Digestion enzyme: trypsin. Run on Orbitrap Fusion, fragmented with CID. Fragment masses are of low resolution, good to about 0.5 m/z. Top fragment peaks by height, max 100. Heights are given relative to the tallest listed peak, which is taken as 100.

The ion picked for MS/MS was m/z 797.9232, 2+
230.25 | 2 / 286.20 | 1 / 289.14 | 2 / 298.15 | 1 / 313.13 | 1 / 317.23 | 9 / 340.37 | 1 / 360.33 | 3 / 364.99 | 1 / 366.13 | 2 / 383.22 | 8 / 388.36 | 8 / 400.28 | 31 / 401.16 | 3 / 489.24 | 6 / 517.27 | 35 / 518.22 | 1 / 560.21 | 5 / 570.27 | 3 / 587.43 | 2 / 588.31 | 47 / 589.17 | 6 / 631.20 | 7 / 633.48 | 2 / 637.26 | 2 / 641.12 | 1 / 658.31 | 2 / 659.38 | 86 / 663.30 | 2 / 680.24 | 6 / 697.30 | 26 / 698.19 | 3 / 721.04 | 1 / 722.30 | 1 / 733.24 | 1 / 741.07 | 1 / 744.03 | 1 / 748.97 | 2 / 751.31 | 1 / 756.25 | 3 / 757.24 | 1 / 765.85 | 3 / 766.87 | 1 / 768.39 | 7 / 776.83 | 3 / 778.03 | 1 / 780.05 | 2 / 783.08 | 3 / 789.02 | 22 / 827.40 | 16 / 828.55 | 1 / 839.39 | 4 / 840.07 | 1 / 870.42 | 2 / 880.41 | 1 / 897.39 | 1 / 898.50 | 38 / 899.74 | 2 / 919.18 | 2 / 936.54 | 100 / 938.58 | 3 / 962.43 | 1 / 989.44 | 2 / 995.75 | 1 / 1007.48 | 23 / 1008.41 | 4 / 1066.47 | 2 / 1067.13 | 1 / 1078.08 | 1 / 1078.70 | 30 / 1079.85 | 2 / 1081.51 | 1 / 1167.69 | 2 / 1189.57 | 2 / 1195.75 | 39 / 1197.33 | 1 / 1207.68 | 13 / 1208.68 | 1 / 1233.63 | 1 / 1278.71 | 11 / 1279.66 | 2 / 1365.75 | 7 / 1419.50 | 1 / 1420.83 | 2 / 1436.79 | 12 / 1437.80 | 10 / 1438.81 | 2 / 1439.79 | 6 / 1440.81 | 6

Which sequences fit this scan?
(tmt)-SAEAAPAAPAEPQR (prob. 99%)

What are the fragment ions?
317.23 (b1), 360.33 (a2), 383.22 (y3-NH3), 388.36 (b2), 400.28 (y3), 401.16 (y3+i), 489.24 (a3), 517.27 (b3), 518.22 (b3+i), 560.21 (a4), 570.27 (b4-H2O), 588.31 (b4), 589.17 (b4+i), 659.38 (b5), 697.30 (y6), 698.19 (y6+i), 768.39 (y7), 789.02 (p-H2O²⁺), 827.40 (b7), 828.55 (b7+i), 839.39 (y8), 870.42 (a8), 898.50 (b8), 936.54 (y9), 1007.48 (y10), 1008.41 (y10+i), 1078.70 (y11), 1079.85 (y11+i), 1195.75 (b11), 1207.68 (y12), 1208.68 (y12+i), 1278.71 (y13), 1279.66 (y13+i), 1420.83 (b13)

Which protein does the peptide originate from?
Acyl-CoA-binding protein (PAPYR_9084, A0ABQ8U9A5), residues 124 to 137.

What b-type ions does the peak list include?
b1, b2, b3, b4, b5, b7, b8, b11 and b13.

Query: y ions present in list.
y3, y6, y7, y8, y9, y10, y11, y12 and y13.